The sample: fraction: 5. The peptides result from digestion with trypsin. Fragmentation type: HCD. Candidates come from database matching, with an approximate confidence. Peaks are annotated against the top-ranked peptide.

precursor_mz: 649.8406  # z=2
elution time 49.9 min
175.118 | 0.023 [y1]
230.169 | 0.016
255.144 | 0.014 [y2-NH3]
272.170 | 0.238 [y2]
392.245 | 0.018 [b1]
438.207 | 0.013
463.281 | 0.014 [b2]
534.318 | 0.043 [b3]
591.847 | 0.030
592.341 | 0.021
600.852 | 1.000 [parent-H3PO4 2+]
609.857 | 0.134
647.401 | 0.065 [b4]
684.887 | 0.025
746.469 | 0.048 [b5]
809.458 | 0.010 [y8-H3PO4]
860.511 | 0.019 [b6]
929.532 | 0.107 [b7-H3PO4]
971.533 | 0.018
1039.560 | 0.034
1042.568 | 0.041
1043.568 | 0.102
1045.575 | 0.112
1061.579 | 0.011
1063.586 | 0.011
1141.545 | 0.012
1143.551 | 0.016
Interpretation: [TMTpro]-SAAIVNS[Phospho]PR
Certainty: 0.99
PTMs: a TMTpro tag on the N-terminus and phosphorylation on S7; Calculated mass: 1297.6716 Da; Explained intensity: 73%; Bonds covered: 8 of 8; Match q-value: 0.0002; Residues the ladder does not order: none